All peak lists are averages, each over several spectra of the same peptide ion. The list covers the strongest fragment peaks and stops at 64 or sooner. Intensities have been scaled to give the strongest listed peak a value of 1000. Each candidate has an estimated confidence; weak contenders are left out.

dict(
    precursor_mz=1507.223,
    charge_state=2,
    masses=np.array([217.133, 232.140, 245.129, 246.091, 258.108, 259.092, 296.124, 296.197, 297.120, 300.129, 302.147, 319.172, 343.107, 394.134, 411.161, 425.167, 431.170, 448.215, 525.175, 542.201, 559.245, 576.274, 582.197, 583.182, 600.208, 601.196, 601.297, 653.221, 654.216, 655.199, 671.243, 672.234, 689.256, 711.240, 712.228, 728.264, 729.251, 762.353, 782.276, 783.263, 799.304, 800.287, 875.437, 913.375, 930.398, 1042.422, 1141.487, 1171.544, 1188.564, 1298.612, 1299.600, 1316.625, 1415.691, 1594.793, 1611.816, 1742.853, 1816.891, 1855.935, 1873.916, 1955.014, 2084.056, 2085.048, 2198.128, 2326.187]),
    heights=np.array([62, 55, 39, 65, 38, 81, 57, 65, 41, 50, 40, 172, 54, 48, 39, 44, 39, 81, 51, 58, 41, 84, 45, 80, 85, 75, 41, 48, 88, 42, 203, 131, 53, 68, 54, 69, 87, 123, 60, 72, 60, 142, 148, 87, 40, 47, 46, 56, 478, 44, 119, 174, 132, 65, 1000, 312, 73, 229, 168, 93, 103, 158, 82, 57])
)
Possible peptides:
- EEMNNAGAIEVLMPVVQPSELWQESGR (0.99)
Modified residues: none; Theoretical neutral mass: 3012.4321 Da; Share of listed intensity explained: 79%
What each peak is: 217.133 (LM-CO internal), 232.140 (y2+), 245.129 (LM internal), 246.091 (MN internal), 258.108 (QE internal), 259.092 (b2+), 296.197 (PVV internal), 300.129 (NNA internal), 302.147 (y3-NH3+), 319.172 (y3+), 431.170 (MNNA internal), 448.215 (y4+), 559.245 (y5-NH3+), 576.274 (y5+), 600.208 (b5-H2O+), 601.196 (b5-NH3+), 671.243 (b6-H2O+), 672.234 (b6-NH3+), 689.256 (b6+), 728.264 (b7-H2O+), 729.251 (b7-NH3+), 762.353 (y6+), 799.304 (b8-H2O+), 800.287 (b8-NH3+), 875.437 (y7+), 913.375 (b9-NH3+), 930.398 (b9+), 1042.422 (b10-NH3+), 1141.487 (b11-NH3+), 1171.544 (y10-NH3+), 1188.564 (y10+), 1298.612 (y11-H2O+), 1299.600 (y11-NH3+), 1316.625 (y11+), 1415.691 (y12+), 1594.793 (y14-NH3+), 1611.816 (y14+), 1742.853 (y15+), 1855.935 (y16+), 1955.014 (y17+), 2084.056 (y18+), 2085.048 (y18+ 13C)

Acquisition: Derived from Escherichia coli. Fragmentation = HCD.